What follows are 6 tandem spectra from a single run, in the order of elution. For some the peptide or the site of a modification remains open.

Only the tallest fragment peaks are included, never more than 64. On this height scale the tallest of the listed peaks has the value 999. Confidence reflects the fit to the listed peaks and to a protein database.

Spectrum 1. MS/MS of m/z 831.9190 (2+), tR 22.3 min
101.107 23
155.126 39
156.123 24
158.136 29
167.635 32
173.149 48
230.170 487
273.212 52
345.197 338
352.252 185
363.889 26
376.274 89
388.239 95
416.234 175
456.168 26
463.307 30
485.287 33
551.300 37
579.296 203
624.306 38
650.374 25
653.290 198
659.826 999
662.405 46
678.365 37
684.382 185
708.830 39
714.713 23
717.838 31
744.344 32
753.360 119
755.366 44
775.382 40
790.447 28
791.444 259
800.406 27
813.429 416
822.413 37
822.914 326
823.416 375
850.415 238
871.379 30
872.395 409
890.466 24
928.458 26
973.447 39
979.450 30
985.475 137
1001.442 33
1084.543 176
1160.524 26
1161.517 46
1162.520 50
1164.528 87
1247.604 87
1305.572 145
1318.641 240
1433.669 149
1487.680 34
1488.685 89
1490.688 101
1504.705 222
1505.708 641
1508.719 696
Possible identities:
1. [+229.1629]-DAYVGDEAQSK[+229.1629] plus a sodium ion in place of a proton (+21.982 Da), site not determined: highly likely, 90%
Protein: Skeletal muscle actin 1 (ActSK1, A0A0B5J9E4)
Residues: 52-62
Precursor neutral mass: 1661.823 Da
What each peak is: 230.170 intact tag; 345.197 b1+; 376.274 y1+; 388.239 a2+; 416.234 b2+; 463.307 y2+; 551.300 a3+; 579.296 b3+; 624.306 y9++; 650.374 a4+; 659.826 y10++; 662.405 y4+; 678.365 b4+; 791.444 y5+; 822.914 prec-H2O++; 823.416 prec-H2O++ isotope; 872.395 b6+; 928.458 y6+; 973.447 a7+; 985.475 y7+; 1001.442 b7+; 1084.543 y8+; 1247.604 y9+; 1318.641 y10+

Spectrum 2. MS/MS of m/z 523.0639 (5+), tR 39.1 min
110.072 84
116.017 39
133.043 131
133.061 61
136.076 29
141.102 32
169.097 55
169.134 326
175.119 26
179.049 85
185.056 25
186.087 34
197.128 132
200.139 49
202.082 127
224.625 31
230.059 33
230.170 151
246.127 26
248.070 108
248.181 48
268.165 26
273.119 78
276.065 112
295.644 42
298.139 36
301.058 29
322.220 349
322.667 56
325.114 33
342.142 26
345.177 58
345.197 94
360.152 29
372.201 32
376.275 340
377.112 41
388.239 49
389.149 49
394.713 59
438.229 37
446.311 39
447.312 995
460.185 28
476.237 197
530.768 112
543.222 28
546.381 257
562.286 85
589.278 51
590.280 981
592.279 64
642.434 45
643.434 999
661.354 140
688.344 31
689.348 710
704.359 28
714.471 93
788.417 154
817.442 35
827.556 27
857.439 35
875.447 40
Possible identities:
1. [+229.1629]-DMNVVSNASC[+57.0215]TTN[+0.9840]C[+57.0215]LAPVAK[+229.1629]: more likely than not, 80%
2. [+229.1629]-DMNVVSN[+0.9840]ASC[+57.0215]TTNC[+57.0215]LAPVAK[+229.1629]: less likely, 10%
Protein: Glyceraldehyde-3-phosphate dehydrogenase (D7RF64)
Residues: 140-159
Precursor neutral mass: 2610.283 Da
What each peak is, assuming the first: 133.043 C(cam) immonium; 141.102 int. AP-CO; 169.097 int. AP; 169.134 int. PV-CO; 186.087 int. NA; 197.128 int. PV; 202.082 int. SN; 230.059 int. SC[+57.0215]-H2O; 230.170 intact tag; 248.070 int. SC[+57.0215]; 268.165 int. APV; 273.119 int. SNA; 276.065 int. N[+0.9840]C[+57.0215]; 322.220 y4++; 345.197 b1+; 360.152 int. SNAS; 376.275 y1+; 377.112 int. TN[+0.9840]C[+57.0215]; 389.149 int. N[+0.9840]C[+57.0215]L; 447.312 y2+; 460.185 int. N[+0.9840]C[+57.0215]LA; 476.237 b2+; 546.381 y3+; 562.286 a3+; 590.280 b3+; 643.434 y4+; 661.354 a4+; 689.348 b4+; 714.471 y5+; 788.417 b5+; 827.556 y6+; 857.439 b6-H2O+; 875.447 b6+

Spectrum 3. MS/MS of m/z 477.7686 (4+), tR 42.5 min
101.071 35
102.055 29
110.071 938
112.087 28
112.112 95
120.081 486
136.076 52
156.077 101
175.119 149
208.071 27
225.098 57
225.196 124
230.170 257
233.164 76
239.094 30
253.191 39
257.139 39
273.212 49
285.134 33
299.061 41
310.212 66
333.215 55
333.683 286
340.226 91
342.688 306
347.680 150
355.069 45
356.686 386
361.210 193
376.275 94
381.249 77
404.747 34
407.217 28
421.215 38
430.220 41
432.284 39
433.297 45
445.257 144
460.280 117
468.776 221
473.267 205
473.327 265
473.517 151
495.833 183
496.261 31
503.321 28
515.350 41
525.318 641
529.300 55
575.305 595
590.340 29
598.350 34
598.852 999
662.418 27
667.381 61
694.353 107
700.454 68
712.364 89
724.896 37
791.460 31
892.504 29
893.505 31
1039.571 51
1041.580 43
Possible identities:
1. [+229.1629]-MVN[+0.9840]HFLQEFK[+229.1629]R: almost certain, 99%
Formula: C82[13C]8H140N20[15N]2O21S
Error: -2.1 ppm
Intensity explained: 73%
Protein: Heat shock 70 kDa protein cognate 4 (HSP70, B5AMI7)
Residues: 237-247
Precursor neutral mass: 1907.045 Da
What each peak is: 101.071 Q immonium; 102.055 E immonium; 110.071 H immonium; 112.087 R-NH3 immonium; 120.081 F immonium; 175.119 y1+; 230.170 intact tag; 257.139 int. HF-CO; 285.134 int. HF; 333.215 a1+; 340.226 y3++; 347.680 b4-H2O++; 356.686 b4++; 361.210 b1+; 404.747 y4++; 421.215 b5-H2O++; 430.220 b5++; 432.284 a2+; 445.257 y8+++; 460.280 b2+; 468.776 y5++; 473.267 prec-H2O++++; 473.517 prec-NH3++++; 515.350 y2-NH3+; 525.318 y6++; 575.305 b3+; 590.340 y7-NH3++; 598.852 y7++; 662.418 y3-NH3+; 667.381 y8++; 694.353 b4-H2O+; 712.364 b4+; 724.896 y9++; 791.460 y4-NH3+

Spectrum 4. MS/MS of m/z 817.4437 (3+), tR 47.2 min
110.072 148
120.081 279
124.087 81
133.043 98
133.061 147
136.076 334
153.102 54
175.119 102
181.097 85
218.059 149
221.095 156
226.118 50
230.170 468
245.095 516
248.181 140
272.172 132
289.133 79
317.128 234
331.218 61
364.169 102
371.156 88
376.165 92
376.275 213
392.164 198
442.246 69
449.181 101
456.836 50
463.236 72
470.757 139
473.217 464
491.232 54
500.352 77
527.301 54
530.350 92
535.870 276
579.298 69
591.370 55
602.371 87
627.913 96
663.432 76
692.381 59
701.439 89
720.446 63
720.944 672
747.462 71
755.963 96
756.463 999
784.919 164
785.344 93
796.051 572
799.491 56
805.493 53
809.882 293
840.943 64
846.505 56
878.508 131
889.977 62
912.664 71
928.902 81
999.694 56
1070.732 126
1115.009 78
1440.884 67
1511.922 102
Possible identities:
1. [+229.1629]-K[+229.1629]VIISAPSADAPM[+15.9949]FVC[+57.0215]GVN: almost certain, 98%
Formula: C103[13C]8H182N24[15N]2O31S2
Error: -0.9 ppm
Intensity explained: 45%
Protein: Glyceraldehyde-3-phosphate dehydrogenase (D7RF64)
Residues: 115-133
Precursor neutral mass: 2449.309 Da
Specificity: one end was not made by the enzyme
What each peak is: 120.081 F immonium; 133.043 C(cam) immonium; 133.061 y1+; 230.170 intact tag; 317.128 int. VC[+57.0215]G; 371.156 int. PSAD; 392.164 int. PM[+15.9949]F; 449.181 y4+; 456.836 b4++; 491.232 int. PM[+15.9949]FV; 500.352 b5++; 535.870 b6++; 627.913 b8++; 663.432 b9++; 720.944 b10++; 747.462 b11-H2O++; 756.463 b11++; 878.508 b13++; 912.664 b4+; 999.694 b5+; 1070.732 b6+; 1440.884 b10+; 1511.922 b11+

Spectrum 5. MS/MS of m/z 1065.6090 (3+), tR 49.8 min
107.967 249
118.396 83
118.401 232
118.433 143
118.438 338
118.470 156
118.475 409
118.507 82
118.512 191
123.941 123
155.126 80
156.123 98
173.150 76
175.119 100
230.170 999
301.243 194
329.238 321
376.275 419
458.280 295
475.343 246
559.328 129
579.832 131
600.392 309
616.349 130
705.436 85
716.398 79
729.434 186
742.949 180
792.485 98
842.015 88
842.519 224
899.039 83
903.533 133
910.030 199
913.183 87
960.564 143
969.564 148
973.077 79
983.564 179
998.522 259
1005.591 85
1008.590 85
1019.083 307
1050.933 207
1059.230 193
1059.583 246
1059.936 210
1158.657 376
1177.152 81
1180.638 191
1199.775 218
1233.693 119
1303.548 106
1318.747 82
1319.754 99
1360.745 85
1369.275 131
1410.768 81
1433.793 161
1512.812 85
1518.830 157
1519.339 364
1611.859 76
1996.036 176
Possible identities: unknown
Precursor neutral mass: 3193.805 Da

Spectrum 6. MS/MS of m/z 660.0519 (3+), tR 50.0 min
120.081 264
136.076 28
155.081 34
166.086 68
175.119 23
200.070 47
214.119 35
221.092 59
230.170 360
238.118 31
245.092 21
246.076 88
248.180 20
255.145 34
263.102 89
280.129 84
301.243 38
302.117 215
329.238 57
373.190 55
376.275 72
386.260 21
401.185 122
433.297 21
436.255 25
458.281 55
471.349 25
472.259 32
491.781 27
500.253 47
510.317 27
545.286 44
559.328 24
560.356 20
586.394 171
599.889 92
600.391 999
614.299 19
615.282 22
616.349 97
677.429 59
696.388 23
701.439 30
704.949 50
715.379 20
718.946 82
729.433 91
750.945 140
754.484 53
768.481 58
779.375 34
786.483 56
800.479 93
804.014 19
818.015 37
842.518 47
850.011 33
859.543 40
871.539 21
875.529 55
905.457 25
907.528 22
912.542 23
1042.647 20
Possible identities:
1. [+229.1629]-VETGILK[+229.1629]PGM[+15.9949]VVNF: almost certain, 99%
Formula: C85[13C]8H154N18[15N]2O24S
Error: -1.8 ppm
Intensity explained: 67%
Protein: Elongation factor 1-alpha (A0A2D1N515)
Residues: 267-280
Precursor neutral mass: 1977.134 Da
Specificity: one end was not made by the enzyme
What each peak is: 120.081 F immonium; 155.081 int. PG; 166.086 y1+; 214.119 int. VN; 230.170 intact tag; 263.102 y2-NH3+; 280.129 y2+; 301.243 a1+; 302.117 int. PGM[+15.9949]; 329.238 b1+; 401.185 int. PGM[+15.9949]V; 458.281 b2+; 471.349 int. LK[+229.1629]; 500.253 int. PGM[+15.9949]VV; 559.328 b3+; 600.391 b7++; 614.299 int. PGM[+15.9949]VVN; 616.349 b4+; 677.429 b9++; 701.439 a5+; 715.379 y7-CH4SO+; 729.433 b5+; 750.945 b10++; 779.375 y7+; 800.479 b11++; 842.518 b6+; 850.011 b12++

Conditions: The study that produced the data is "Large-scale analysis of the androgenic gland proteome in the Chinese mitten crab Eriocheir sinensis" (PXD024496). Biological source: Eriocheir sinensis. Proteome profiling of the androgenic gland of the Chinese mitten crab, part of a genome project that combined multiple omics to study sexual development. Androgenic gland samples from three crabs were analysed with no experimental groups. Androgenic glands ground in liquid nitrogen, sonicated in lysis buffer, proteins digested; peptides likely fractionated and analysed by LC-MS/MS on a Q Exactive HF. Sample details: material: androgenic gland. The proteins underwent trypsin digestion. Setup: Q Exactive HF, HCD.